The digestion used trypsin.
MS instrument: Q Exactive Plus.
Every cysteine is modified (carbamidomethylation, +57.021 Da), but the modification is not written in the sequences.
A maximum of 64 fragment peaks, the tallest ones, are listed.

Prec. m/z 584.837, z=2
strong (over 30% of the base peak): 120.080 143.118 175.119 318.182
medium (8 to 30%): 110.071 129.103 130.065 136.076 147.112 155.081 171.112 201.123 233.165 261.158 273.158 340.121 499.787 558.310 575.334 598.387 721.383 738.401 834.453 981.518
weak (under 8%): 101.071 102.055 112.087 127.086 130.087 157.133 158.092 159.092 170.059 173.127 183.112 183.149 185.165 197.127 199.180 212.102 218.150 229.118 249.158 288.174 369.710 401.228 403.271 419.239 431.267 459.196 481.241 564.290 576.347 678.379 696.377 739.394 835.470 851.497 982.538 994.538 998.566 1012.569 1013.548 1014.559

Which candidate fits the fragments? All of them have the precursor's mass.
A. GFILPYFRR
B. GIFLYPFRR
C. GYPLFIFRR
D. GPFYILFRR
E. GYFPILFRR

Pick B, GIFLYPFRR.

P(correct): 99%
Peak annotations: 112.087 (Imm-R-NH3), 120.080 (Imm-F), 136.076 (Imm-Y), 143.118 (a2), 158.092 (y1-NH3), 171.112 (b2), 175.119 (y1), 233.165 (int(IF-CO)), 261.158 (int(IF)), 288.174 (y4++), 318.182 (b3), 369.710 (y5++), 401.228 (int(PFR)), 403.271 (a4), 431.267 (b4), 499.787 (y7++), 558.310 (y4-NH3), 575.334 (y4), 721.383 (y5-NH3), 738.401 (y5), 834.453 (y6-NH3), 851.497 (y6), 981.518 (y7-NH3), 994.538 (b8), 998.566 (y7)